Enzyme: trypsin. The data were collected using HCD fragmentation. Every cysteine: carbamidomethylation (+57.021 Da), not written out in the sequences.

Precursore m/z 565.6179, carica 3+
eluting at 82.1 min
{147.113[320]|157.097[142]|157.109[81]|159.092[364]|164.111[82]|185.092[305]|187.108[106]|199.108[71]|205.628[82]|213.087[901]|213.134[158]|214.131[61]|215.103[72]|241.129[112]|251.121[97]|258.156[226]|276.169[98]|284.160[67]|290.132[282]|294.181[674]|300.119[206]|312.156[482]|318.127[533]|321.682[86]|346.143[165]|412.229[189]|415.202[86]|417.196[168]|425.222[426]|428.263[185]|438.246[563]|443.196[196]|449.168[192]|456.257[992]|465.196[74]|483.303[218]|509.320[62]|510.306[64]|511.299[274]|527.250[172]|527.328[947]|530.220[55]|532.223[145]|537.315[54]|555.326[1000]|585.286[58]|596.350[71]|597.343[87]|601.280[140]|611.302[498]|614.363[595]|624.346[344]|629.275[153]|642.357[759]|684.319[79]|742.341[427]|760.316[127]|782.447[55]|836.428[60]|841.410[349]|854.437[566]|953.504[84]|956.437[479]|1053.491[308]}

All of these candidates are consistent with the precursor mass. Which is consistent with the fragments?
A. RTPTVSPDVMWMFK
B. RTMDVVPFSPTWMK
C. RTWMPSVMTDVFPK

The answer is A.

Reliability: firm
Interpreted peaks: y1 = 147.113; y2 = 294.181; y3 = 425.222; y4 = 611.302; y5 = 742.341; y6 = 841.410; y7 = 956.437; y8 = 1053.491; y8^2 = 527.250; b2 = 258.156; b4 = 456.257; b5 = 555.326; b6 = 642.357; b6^2 = 321.682; b8 = 854.437; b9 = 953.504; y2-18 = 276.169; b2-17 = 241.129; b4-18 = 438.246; b5-18 = 537.315; b6-18 = 624.346; b8-18 = 836.428; a4 = 428.263; a5 = 527.328; a6 = 614.363; SP-28 internal = 157.097; SP internal = 185.092; VS internal = 187.108; TP internal = 199.108; PD internal = 213.087; DV internal = 215.103; VSP internal = 284.160; MW-28 internal = 290.132; SPD internal = 300.119; PDV internal = 312.156; MW internal = 318.127; DVM internal = 346.143; VMW internal = 417.196; PDVM internal = 443.196; MWM internal = 449.168; WMF internal = 465.196; DVMW internal = 532.223; PDVMW internal = 629.275; PDVMWM internal = 760.316; immonium W = 159.092